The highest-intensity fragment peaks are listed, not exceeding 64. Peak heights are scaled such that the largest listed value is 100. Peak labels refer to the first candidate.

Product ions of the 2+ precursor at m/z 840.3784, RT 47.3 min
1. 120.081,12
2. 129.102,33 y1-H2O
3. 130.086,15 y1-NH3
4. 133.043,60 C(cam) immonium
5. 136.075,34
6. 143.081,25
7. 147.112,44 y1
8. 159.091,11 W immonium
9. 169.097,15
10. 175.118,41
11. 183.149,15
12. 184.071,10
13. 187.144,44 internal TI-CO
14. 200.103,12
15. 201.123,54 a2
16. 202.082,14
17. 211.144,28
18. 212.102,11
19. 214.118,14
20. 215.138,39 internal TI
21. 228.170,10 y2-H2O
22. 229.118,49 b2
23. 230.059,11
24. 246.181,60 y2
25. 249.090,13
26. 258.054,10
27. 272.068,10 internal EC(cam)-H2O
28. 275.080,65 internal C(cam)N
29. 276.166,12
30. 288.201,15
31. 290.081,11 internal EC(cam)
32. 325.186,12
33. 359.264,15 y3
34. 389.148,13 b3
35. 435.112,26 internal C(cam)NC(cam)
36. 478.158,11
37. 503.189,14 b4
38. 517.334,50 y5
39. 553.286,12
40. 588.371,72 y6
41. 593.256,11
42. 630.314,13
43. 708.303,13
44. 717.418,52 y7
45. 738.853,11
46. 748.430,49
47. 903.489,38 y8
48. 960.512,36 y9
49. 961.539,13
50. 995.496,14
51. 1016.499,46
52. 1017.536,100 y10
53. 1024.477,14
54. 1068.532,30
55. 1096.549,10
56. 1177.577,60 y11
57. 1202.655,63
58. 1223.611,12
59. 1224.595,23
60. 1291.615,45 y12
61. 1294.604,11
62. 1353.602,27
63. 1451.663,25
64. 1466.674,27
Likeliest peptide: VEC(cam)NC(cam)GGWEAGTIVK (firm)
Chemical formula: C70H110N20O24S2; Calculated monoisotopic mass: 1678.7443 Da; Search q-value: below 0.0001; Source protein: CobW/HypB/UreG nucleotide-binding domain-containing protein (PANT1444_LOCUS3767, A0A7S0HD81); Position in protein: 38-52; Organism: Phaeocystis antarctica; Neutral mass: 1678.742 Da; Stretches of unproven order: V1-E2, G11-T12

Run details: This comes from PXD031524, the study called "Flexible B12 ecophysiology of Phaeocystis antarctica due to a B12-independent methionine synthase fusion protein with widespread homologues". The sample was prepared from Phaeocystis antarctica. Tryptic digests of culture proteins; trap and C18 reverse-phase nano-LC (140 min gradient) on a Q Exactive Orbitrap, data-dependent top-10 MS2, label-free. The protease here was trypsin. Measurements were performed with Q Exactive as the instrument.